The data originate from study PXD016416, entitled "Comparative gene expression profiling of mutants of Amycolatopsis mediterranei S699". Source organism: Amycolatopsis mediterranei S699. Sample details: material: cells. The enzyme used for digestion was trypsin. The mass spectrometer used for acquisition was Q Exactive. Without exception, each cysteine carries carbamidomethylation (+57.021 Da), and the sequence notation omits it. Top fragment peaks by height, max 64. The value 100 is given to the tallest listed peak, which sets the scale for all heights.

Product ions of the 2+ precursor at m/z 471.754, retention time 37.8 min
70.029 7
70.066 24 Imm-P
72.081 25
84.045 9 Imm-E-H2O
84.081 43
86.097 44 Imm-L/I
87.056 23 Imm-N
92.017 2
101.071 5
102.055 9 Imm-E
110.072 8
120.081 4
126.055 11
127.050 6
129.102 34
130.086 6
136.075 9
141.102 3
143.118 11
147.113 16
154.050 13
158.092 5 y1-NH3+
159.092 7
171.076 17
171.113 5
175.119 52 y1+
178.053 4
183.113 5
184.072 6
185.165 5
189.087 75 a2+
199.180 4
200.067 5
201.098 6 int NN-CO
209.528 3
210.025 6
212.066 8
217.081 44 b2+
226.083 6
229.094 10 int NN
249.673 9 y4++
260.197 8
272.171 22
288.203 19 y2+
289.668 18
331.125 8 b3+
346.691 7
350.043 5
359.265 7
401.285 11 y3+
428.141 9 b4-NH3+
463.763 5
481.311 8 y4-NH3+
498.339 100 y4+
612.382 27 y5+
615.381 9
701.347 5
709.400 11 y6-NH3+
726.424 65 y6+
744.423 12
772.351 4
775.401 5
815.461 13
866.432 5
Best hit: SENNPLLR
Estimated probability: 99%
Formula: C39H67N13O14 | Matched intensity: 58% | Bond coverage: 6 of 7 | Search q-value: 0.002 | Taxon: Amycolatopsis mediterranei | Observed mass: 941.493 Da | Stretches of unproven order: S1-E2